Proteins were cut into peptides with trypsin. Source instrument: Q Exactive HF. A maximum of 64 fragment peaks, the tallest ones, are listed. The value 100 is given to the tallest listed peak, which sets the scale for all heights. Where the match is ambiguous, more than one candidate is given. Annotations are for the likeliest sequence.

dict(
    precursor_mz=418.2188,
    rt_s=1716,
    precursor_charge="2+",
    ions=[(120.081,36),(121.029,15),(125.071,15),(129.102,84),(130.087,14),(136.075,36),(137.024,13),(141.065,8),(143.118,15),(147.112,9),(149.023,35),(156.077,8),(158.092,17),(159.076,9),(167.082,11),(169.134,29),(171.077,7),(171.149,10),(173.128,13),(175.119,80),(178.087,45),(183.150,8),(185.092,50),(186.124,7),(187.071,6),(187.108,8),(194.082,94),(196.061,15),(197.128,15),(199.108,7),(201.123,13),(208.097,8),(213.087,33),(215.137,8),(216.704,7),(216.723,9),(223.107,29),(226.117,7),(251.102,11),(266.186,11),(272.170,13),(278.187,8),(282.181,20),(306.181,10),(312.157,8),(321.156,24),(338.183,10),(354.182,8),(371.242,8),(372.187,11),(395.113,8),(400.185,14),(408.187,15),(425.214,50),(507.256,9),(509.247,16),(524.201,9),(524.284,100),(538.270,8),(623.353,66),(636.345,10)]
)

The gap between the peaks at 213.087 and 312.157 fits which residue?
Peak-to-peak difference 99.070; matches valine (V), residue mass 99.068.

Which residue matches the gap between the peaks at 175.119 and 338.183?
The gap comes to 163.064. The residue that fits is tyrosine (Y), residue mass 163.063.

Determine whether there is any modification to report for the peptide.
No, none to report.

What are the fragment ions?
136.075 -> immonium Y | 158.092 -> y_1-NH3 | 175.119 -> y_1 | 185.092 -> a_2 | 213.087 -> b_2 | 312.157 -> b_3 | 321.156 -> y_2-NH3 | 338.183 -> y_2 | 408.187 -> y_3-NH3 | 425.214 -> y_3 | 507.256 -> y_4-NH3 | 524.284 -> y_4 | 623.353 -> y_5

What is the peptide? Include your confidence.
DPVVSYR, 98%

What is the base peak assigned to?
Assignment for m/z 524.284: y_4, i.e. the last 4 residues (VSYR), charge 1+.

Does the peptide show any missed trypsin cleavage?
There are none.